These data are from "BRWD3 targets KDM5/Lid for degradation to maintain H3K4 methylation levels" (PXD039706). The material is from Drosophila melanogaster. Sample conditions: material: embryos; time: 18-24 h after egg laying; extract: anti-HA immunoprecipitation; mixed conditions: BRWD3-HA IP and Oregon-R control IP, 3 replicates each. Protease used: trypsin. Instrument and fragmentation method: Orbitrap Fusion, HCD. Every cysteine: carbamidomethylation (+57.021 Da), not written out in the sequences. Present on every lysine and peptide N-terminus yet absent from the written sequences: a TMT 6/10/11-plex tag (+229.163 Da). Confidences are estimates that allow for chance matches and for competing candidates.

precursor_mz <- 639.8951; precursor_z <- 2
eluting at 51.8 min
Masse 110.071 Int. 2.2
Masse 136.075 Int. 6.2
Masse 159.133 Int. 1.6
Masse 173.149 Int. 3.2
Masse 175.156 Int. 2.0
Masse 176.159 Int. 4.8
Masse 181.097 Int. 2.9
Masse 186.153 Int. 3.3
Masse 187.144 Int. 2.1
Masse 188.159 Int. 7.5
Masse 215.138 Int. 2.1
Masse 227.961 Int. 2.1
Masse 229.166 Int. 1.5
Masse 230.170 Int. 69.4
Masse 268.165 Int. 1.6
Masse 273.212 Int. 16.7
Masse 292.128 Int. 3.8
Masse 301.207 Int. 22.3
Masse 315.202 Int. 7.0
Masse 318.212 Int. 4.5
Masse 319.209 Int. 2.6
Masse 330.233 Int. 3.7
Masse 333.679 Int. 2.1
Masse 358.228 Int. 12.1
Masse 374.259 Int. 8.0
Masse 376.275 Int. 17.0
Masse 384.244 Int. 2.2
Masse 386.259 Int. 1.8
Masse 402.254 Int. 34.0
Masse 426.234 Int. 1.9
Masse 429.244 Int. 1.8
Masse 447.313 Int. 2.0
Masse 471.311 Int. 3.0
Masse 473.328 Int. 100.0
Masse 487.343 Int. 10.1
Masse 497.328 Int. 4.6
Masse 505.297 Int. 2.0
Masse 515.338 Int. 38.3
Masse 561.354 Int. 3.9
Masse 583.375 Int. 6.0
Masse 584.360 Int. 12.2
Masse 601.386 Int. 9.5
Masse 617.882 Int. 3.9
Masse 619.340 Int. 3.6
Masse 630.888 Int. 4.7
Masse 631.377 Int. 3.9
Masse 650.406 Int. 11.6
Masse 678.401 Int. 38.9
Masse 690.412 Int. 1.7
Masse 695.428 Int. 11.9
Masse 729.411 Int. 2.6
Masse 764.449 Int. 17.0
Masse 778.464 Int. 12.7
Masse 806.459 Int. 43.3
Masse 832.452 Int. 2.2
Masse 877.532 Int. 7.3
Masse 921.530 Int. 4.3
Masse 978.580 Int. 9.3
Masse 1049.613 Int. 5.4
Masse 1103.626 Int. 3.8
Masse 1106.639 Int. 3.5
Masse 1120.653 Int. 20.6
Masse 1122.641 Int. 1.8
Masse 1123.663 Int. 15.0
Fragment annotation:
ion	m/z
y1	376.28
y2	473.33
y3	601.39
y4	764.45
y5	877.53
y6	978.58
b1	301.21
b2	402.25
b3	515.34
b4	678.40
b5	806.46
y3-H2O	583.38
y3-NH3	584.36
b2-H2O	384.24
b3-H2O	497.33
a1	273.21
a2	374.26
a3	487.34
a4	650.41
a5	778.46
p-H2O(2+)	630.89
p-NH3(2+)	631.38
internal TL-CO	187.14
internal TL	215.14
internal YQ	292.13
immonium Y	136.08
intact tag	230.17
Rank 1: ATLYQPK
Match probability: 99%
Calculated mass: 1277.7749 Da
Precursor mass error: +0.6 ppm
Cleavages seen: 6 of 6
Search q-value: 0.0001
Protein match: BRWD3 (BRWD3, Q9VC96)
Protein positions: 1194-1200
Order not shown by the fragments: none